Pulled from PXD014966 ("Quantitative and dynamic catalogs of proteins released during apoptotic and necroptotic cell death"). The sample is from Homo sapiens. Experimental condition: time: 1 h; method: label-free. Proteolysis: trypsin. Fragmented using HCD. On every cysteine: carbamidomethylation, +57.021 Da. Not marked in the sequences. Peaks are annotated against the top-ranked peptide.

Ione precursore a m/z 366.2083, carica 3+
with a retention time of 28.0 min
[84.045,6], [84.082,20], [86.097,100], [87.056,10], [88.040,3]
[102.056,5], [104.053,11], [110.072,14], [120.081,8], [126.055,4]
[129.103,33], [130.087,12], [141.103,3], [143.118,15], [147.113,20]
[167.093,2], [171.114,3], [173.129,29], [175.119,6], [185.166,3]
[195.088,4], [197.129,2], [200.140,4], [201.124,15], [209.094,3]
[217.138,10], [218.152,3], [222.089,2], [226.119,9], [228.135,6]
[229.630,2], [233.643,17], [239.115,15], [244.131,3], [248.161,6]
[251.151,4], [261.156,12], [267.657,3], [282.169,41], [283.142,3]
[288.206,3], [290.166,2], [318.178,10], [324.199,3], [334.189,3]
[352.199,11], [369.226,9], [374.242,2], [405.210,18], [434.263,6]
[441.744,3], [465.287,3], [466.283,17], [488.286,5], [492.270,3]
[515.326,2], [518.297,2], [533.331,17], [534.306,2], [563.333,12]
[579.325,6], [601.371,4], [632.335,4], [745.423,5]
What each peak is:
| m/z | ion |
|---|---|
| 147.113 | y1 |
| 261.156 | y2 |
| 318.178 | y3 |
| 405.210 | y4 |
| 518.297 | y5 |
| 632.335 | y6 |
| 745.423 | y7 |
| 441.744 | y8²⁺ |
| 492.270 | y9²⁺ |
| 352.199 | b3 |
| 465.287 | b4 |
| 579.325 | b5 |
| 290.166 | b5²⁺ |
| 129.103 | y1-H2O |
| 130.087 | y1-NH3 |
| 244.131 | y2-NH3 |
| 197.129 | b2-H2O |
| 334.189 | b3-H2O |
| 84.082 | K-NH3 immonium |
| 86.097 | L/I immonium |
| 87.056 | N immonium |
| 110.072 | H immonium |
Top candidate: LTHLNLSGNK, probability 0.99
Formula: C47H81N15O15; Error: -0.5 ppm; Share of listed intensity explained: 48%; Cleavages seen: 9 of 9; Measured neutral mass: 1095.603 Da; Stretches of unproven order: none